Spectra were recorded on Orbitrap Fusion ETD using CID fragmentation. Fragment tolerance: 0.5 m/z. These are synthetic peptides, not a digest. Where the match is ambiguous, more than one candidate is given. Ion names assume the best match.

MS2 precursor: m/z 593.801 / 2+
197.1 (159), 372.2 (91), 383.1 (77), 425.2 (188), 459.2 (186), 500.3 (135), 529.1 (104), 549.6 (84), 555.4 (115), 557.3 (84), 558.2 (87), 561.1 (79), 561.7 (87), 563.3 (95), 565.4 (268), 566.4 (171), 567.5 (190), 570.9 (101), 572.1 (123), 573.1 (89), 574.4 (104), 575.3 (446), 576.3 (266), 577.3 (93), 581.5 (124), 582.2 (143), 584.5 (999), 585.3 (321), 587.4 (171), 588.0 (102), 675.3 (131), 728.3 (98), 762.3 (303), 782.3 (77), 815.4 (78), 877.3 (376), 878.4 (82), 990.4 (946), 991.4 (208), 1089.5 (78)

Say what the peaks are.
[(372.2, "y3 +PQK"), (459.2, "y4 +S"), (675.3, "y6 +SE"), (762.3, "y7 +S"), (877.3, "y8 +D"), (990.4, "y9 +L"), (1089.5, "y10 +V"), (197.1, "b2 +PV"), (425.2, "b4 +LD"), (728.3, "b7 +SSE"), (815.4, "b8 +S"), (584.5, "precursor-H2O²⁺"), (878.4, "y8 13C"), (991.4, "y9 13C")]

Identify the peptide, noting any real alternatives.
PVLDSSESPQK 0.99

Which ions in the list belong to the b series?
b2, b4, b7 and b8.

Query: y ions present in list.
y3, y4, y6, y7, y8, y9 and y10.

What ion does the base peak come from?
Ion: precursor-H2O²⁺. m/z: 584.5. Corresponds to the whole peptide after loss of water.